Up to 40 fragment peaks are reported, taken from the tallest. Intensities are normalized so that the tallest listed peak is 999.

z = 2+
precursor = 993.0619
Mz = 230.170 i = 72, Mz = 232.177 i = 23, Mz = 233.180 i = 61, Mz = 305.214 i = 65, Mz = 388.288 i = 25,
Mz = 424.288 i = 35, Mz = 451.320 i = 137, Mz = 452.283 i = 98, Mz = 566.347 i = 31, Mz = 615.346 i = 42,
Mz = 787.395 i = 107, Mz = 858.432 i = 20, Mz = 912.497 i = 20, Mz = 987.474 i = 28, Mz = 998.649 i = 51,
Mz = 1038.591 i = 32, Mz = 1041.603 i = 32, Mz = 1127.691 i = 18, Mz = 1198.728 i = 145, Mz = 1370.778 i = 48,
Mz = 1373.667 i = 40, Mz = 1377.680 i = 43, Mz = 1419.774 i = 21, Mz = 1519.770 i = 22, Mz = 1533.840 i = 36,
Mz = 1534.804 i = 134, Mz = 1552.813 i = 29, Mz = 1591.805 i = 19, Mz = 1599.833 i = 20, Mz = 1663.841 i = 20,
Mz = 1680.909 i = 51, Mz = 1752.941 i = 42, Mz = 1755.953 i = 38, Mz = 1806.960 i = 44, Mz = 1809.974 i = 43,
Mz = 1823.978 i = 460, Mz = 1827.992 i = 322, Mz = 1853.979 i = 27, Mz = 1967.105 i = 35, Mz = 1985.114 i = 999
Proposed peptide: [TMTpro]-FYGDAEK[TMTpro]DK[TMTpro] - 0.99
PTMs: a TMTpro tag on the N-terminus, a TMTpro tag on K7 and a TMTpro tag on K9 | Monoisotopic mass: 1984.1087 Da | Mass error: +0.3 ppm | Bonds covered: 7 of 8 | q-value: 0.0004 | From protein: Calreticulin (CALR, A0A9F2WBT7) | Observed mass: 1984.109 Da | Stretches of unproven order: G3-D4
Peak labels:
ion	m/z
y1	451.32
y2	566.35
y3	998.65
y4	1127.69
y5	1198.73
y7	1370.78
y8	1533.84
b1	452.28
b2	615.35
b4	787.40
b5	858.43
b6	987.47
b7	1419.77
b8	1534.80
a1	424.29
prec	1985.11
intact tag	305.21

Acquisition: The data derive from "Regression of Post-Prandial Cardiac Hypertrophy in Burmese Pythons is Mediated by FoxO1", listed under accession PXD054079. The specimen is from Python bivittatus. Sample details: material: heart ventricle tissue; mixed: pooled feeding timepoints (TMT multiplex). Enzymatic digestion was performed using trypsin. Acquired on Q Exactive HF-X. Processing: isotope clusters collapsed and converted to charge 1; other peaks left as measured.